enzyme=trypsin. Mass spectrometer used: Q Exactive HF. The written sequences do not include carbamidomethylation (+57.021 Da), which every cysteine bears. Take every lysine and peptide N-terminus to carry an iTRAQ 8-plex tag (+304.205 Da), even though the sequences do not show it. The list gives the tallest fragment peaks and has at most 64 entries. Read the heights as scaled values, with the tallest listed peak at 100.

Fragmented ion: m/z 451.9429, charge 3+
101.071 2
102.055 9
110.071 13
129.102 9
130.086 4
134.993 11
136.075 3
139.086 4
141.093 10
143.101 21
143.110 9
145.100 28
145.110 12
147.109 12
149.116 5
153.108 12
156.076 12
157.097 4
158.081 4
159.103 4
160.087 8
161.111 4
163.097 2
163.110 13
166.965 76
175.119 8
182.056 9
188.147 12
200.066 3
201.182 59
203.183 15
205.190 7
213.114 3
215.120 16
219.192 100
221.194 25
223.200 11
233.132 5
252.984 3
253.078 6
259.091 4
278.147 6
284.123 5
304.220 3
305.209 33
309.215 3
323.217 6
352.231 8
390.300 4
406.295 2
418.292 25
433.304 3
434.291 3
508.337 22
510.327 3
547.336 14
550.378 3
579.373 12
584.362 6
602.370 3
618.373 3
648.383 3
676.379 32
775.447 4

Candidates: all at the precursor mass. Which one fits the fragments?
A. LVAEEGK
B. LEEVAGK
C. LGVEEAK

The answer is B, LEEVAGK.

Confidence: 98%
Marked peaks: [(305.209, "tag ion"), (676.379, "b(3)+"), (418.292, "b(1)+"), (508.337, "y(2)+"), (547.336, "b(2)+"), (579.373, "y(3)+"), (102.055, "immonium E"), (775.447, "b(4)+"), (390.300, "a(1)+"), (648.383, "a(3)+"), (434.291, "y(1)-NH3+"), (433.304, "y(1)-H2O+")]